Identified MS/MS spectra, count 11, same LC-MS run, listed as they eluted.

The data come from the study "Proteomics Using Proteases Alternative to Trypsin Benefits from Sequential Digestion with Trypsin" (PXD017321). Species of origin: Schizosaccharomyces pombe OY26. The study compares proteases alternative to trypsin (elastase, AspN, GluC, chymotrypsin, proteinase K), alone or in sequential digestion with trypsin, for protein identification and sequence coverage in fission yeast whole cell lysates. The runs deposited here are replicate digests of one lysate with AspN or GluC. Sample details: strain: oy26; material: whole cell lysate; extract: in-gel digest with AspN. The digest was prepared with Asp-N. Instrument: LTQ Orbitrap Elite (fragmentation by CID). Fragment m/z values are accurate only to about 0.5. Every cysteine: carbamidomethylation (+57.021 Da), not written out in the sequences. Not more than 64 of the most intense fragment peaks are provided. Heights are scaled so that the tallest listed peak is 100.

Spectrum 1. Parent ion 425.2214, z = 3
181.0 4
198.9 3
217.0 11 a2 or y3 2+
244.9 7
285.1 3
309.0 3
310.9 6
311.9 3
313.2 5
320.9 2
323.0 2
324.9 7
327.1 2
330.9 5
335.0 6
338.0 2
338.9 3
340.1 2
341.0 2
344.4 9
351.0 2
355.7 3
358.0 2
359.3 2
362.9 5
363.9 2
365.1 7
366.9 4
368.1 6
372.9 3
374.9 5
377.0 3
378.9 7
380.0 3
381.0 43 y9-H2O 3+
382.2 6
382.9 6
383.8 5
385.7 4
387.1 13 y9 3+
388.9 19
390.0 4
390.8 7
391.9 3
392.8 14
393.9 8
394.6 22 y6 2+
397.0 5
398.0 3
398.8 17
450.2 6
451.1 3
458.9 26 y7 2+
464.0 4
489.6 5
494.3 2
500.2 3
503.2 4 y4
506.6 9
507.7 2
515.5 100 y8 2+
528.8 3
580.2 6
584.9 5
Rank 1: DELERKARQE
P(correct): 99%
Chemical formula: C51H88N18O20
Cleavages seen: 5 of 9

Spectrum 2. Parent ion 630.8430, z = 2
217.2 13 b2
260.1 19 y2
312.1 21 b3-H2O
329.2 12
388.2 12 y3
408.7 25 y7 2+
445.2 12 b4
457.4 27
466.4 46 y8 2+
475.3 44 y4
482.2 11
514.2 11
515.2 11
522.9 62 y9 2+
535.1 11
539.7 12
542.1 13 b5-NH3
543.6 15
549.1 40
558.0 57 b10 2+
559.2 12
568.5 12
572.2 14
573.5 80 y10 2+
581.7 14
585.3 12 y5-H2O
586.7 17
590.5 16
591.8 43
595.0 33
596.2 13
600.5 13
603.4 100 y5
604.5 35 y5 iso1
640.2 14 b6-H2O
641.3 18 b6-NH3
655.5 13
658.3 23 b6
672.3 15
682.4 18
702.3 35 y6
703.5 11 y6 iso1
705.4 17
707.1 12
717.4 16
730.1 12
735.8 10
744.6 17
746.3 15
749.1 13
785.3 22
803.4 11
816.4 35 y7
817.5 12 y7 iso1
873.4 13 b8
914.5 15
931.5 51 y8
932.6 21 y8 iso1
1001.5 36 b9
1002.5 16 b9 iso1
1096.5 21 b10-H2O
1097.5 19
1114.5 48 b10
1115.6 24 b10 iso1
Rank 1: DTIDNVKSKIQ
P(correct): 99%
Chemical formula: C53H93N15O20
Cleavages seen: 10 of 10

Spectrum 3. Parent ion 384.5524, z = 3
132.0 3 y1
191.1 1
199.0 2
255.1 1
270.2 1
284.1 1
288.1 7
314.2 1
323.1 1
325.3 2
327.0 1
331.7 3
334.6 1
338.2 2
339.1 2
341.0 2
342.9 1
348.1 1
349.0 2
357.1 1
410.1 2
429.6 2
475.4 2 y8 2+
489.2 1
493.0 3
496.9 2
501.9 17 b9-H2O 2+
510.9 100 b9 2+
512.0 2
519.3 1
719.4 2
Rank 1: DSVKRLGTYI
P(correct): 90%
Chemical formula: C51H86N14O16
Cleavages seen: 2 of 9

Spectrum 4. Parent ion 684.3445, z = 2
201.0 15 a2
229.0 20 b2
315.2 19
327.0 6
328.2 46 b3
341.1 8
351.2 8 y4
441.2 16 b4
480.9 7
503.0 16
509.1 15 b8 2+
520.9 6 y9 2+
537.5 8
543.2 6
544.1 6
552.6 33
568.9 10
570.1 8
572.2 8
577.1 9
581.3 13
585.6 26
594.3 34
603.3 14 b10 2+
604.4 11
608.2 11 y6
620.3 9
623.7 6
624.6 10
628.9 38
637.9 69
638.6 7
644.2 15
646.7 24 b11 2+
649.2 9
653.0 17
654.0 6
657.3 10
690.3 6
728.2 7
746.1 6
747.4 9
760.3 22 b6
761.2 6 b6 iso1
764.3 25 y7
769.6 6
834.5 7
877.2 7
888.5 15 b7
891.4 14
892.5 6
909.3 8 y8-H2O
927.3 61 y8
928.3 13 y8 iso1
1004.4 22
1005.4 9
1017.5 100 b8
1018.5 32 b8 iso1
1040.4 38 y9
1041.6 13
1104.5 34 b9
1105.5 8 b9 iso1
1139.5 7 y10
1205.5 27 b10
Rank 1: DLVIYRQESTSG
P(correct): 99%
Chemical formula: C58H94N16O22
Cleavages seen: 10 of 11

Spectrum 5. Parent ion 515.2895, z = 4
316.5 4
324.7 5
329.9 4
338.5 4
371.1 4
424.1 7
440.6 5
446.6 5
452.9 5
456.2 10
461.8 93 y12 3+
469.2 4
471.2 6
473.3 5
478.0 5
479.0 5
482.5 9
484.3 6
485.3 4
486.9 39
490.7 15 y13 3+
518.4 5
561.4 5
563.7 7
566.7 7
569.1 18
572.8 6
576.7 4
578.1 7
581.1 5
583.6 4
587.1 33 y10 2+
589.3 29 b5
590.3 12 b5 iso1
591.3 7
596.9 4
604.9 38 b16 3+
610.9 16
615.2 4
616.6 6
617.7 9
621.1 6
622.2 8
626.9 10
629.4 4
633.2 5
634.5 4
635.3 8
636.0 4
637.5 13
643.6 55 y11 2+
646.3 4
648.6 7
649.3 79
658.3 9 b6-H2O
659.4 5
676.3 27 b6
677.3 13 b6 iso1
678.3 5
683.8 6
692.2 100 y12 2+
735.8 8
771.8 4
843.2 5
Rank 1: DRVFASPLARKLAEEKDL
P(correct): 99%
Chemical formula: C91H152N26O28
Cleavages seen: 5 of 17

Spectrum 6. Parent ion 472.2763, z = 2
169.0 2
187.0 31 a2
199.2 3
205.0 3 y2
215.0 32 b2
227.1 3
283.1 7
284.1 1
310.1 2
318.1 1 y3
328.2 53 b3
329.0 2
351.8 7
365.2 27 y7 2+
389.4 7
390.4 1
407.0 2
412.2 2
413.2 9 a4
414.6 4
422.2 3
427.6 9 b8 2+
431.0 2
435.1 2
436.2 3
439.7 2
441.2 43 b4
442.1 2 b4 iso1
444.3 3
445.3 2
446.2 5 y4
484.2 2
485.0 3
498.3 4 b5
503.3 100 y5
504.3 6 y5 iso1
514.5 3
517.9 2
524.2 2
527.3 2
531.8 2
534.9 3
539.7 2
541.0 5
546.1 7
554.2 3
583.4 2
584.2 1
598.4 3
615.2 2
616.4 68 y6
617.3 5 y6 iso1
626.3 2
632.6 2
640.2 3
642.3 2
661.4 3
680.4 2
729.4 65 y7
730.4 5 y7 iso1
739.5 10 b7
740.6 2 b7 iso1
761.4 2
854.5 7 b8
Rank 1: DVLIGKIDA
P(correct): 99%
Chemical formula: C42H74N10O14
Cleavages seen: 7 of 8

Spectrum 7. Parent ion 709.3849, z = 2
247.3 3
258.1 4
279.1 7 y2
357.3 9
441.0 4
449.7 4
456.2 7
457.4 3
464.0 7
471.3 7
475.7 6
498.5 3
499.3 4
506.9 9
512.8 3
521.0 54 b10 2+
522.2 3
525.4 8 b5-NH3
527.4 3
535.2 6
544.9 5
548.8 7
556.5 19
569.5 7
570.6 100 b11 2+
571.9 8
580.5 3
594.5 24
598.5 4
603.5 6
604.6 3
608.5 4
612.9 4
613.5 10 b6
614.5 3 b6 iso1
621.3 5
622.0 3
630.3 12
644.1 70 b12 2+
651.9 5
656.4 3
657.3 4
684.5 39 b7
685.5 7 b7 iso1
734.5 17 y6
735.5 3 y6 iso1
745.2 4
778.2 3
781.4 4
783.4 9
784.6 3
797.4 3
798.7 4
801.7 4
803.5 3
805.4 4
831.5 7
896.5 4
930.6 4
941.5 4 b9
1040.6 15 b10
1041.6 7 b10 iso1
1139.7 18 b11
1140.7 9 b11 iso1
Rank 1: DKARAAAPCVVFL
P(correct): 99%
Chemical formula: C63H104N18O17S
Cleavages seen: 6 of 12

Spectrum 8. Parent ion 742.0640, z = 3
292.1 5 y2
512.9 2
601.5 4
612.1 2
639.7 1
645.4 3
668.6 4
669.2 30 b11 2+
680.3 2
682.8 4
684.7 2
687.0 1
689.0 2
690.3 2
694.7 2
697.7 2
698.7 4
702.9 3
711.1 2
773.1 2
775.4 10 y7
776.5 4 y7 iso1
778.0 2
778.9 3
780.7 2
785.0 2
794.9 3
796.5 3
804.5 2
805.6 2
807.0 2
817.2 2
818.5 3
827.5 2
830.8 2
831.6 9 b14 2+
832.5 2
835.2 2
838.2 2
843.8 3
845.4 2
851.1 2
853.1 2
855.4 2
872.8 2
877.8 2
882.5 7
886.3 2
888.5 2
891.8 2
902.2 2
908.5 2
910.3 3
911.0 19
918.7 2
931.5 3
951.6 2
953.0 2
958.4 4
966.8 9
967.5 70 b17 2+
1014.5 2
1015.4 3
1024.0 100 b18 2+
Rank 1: DQIQRIIRPTDIPDTGLLC
P(correct): 90%
Chemical formula: C95H162N28O31S
Cleavages seen: 5 of 18

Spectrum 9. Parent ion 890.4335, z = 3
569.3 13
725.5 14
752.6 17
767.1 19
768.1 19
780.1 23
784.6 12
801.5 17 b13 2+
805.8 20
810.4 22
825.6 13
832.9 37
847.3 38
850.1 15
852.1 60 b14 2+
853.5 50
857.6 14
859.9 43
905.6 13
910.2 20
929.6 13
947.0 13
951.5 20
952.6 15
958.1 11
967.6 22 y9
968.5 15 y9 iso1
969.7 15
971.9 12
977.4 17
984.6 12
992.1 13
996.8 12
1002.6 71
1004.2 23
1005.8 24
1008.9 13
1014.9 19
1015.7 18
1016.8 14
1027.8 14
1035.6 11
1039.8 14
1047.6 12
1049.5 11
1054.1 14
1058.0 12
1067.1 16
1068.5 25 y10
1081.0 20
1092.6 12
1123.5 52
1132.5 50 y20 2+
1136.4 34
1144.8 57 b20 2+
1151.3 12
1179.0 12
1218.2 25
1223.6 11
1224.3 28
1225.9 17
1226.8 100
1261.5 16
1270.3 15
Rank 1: DYQPINLSEWKNLTSQNQGAYSL
P(correct): 90%
Chemical formula: C118H177N31O40
Cleavages seen: 4 of 22

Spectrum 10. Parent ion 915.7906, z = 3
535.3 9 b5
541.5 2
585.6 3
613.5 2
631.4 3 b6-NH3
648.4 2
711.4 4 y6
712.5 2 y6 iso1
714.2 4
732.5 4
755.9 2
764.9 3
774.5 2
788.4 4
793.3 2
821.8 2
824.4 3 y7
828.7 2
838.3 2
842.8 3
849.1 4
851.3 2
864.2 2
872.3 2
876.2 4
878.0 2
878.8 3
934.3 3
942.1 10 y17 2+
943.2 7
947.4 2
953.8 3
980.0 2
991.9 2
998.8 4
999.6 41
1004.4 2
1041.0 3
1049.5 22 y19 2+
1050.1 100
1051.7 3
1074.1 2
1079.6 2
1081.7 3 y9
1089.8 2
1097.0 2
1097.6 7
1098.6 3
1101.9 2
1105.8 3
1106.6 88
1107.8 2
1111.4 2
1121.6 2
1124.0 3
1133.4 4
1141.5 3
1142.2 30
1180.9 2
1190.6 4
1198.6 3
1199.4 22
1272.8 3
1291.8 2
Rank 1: DSFNALTNAGLLNYAVKEIGEKCAF
P(correct): 99%
Chemical formula: C122H189N31O39S
Cleavages seen: 6 of 24

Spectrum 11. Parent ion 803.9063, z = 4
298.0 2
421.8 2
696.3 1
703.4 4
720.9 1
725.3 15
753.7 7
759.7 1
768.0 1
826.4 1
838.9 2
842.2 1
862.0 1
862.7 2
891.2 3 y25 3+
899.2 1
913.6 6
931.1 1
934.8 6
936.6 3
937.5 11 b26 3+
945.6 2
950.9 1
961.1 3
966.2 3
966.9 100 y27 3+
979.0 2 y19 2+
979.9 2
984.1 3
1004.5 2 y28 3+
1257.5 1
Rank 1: DSLPESAFYM[Oxidation]VGSIDDAVKKAEKIAQELAA
P(correct): 90%
Chemical formula: C141H226N34O49S
Cleavages seen: 5 of 29